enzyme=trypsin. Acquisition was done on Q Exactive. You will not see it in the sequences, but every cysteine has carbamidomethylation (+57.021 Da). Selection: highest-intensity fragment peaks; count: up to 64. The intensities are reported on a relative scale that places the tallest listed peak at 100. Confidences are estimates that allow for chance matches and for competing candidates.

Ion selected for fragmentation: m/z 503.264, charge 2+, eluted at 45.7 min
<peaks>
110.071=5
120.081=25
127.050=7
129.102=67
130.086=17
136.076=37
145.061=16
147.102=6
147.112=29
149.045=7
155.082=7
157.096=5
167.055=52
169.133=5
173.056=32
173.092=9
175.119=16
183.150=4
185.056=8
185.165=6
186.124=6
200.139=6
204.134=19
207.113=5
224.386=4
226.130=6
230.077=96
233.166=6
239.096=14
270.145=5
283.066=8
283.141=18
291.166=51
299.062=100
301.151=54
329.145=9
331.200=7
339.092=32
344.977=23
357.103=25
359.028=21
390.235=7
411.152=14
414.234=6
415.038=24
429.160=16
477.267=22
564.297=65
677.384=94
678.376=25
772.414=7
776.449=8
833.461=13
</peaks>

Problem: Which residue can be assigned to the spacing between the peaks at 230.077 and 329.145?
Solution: The spacing comes out at 99.068. That corresponds to valine (V), residue mass 99.068.

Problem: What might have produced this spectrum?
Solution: N[Deamidated]GGVLSSVSGK
ID confidence: probable

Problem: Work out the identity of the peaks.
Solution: 129.102 is y1-H2O, 130.086 is y1-NH3, 145.061 is a2, 147.112 is y1, 157.096 is int. GV, 173.056 is b2, 186.124 is y2-H2O, 204.134 is y2, 230.077 is b3, 291.166 is y3, 301.151 is a4, 329.145 is b4, 390.235 is y4, 477.267 is y5, 564.297 is y6, 677.384 is y7, 776.449 is y8

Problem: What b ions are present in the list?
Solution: b2, b3 and b4.